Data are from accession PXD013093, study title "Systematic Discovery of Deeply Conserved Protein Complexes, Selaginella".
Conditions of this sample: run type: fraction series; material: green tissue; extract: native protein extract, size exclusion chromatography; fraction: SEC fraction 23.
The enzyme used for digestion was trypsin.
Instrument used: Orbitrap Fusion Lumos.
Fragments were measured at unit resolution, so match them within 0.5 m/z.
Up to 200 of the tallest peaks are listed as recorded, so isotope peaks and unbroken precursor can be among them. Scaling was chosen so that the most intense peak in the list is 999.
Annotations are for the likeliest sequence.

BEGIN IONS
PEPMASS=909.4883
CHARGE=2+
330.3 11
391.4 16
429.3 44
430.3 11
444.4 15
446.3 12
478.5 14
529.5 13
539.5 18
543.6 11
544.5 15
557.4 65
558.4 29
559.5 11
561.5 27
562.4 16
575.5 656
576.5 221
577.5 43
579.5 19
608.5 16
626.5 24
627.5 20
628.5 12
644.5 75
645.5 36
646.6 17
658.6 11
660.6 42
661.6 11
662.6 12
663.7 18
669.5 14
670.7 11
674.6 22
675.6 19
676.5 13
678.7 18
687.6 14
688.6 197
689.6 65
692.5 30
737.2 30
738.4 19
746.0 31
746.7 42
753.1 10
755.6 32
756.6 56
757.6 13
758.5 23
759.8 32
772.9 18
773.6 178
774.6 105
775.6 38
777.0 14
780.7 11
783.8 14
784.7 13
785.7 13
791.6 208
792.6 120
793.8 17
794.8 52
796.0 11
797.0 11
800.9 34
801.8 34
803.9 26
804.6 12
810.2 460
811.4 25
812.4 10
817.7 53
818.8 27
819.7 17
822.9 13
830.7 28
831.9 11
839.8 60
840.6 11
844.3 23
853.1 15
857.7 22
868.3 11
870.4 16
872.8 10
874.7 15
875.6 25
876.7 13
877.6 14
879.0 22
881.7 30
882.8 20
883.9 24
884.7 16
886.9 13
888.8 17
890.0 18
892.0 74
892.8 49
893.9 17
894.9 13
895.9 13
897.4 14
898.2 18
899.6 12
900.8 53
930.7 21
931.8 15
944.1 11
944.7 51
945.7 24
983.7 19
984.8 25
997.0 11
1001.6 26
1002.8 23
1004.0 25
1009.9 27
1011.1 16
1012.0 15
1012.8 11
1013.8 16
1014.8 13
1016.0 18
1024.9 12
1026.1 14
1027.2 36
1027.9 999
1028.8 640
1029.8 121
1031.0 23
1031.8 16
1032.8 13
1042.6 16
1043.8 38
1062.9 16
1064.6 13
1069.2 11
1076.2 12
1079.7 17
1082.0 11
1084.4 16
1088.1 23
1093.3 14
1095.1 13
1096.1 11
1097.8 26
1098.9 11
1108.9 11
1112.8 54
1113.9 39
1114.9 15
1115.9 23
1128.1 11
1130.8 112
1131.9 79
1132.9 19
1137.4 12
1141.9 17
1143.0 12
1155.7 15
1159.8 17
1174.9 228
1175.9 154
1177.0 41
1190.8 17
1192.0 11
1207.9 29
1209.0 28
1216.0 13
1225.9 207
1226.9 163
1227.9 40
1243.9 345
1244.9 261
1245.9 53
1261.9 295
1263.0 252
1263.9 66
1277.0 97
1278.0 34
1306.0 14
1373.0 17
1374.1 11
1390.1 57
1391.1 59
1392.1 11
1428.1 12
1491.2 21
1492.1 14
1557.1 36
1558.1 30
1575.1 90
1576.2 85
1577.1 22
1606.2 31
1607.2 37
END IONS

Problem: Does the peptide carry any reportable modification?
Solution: None.

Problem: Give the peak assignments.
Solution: 575.5 -> y5, 688.6 -> y6 +I, 817.7 -> y7 +E, 930.7 -> y8 +L, 1027.9 -> y9 +P, 1174.9 -> y10 +F, 1261.9 -> y11 +S, 1390.1 -> y12 +Q, 644.5 -> b6, 791.6 -> b7 +F, 1130.8 -> b10 +PLE, 1243.9 -> b11 +I, 1575.1 -> b14 +PSF, 626.5 -> b6-H2O, 773.6 -> b7-H2O, 1112.8 -> b10-H2O, 1225.9 -> b11-H2O, 576.5 -> y5 M+1, 645.5 -> b6 M+1, 689.6 -> y6 M+1, 792.6 -> b7 M+1, 818.8 -> y7 M+1, 931.8 -> y8 M+1, 1028.8 -> y9 M+1, 1131.9 -> b10 M+1, 1175.9 -> y10 M+1, 1263.0 -> y11 M+1, 1391.1 -> y12 M+1, 1576.2 -> b14 M+1

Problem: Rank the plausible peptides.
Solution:
1) IVDTQSFPLEIPSFPK: 99%